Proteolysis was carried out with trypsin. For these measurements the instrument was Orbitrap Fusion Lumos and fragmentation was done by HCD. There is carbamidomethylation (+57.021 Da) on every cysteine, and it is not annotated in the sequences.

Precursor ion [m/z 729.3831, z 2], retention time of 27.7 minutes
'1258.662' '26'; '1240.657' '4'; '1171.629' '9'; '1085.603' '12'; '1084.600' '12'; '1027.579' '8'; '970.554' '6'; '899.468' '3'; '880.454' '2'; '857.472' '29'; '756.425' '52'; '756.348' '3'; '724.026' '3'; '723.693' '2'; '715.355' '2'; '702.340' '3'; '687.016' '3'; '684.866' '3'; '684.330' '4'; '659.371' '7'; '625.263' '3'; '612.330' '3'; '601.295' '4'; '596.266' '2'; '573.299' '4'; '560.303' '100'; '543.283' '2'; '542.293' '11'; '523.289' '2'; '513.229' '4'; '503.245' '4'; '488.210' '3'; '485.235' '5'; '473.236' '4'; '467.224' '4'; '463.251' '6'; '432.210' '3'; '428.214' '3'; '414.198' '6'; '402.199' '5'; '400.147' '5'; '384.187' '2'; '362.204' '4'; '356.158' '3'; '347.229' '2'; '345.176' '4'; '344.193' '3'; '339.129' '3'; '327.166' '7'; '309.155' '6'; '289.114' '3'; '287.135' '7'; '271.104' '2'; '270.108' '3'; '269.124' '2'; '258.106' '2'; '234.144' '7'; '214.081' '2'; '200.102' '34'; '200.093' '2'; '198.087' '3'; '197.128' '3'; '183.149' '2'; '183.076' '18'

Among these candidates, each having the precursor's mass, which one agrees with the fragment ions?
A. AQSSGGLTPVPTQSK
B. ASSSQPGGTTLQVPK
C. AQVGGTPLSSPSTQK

Best fit: A
Count of matched b and y ions: 17 for A, 0 for B and 5 for C.

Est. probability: 0.99
Explained peaks: 560.303 y5; 756.425 y7; 200.102 b2; 857.472 y8; 1258.662 y13; 183.076 b2-NH3; 1085.603 y11 iso1; 1084.600 y11; 542.293 y5-H2O; 1171.629 y12; 1027.579 y10; 234.144 y2; 327.166 internal PTQ; 287.135 b3; 659.371 y6; 463.251 y4; 970.554 y9; 309.155 internal PTQ-H2O; 414.198 internal PTQS; 684.330 b8-H2O; 362.204 y3; 573.299 a7; 601.295 b7; 1240.657 y13-H2O; 345.176 y3-NH3; 270.108 b3-NH3; 356.158 b4-H2O; 702.340 b8; 197.128 internal PV; 344.193 y3-H2O; 488.210 b6; 289.114 internal SSGG; 880.454 b10-H2O; 269.124 b3-H2O; 523.289 internal PVPTQ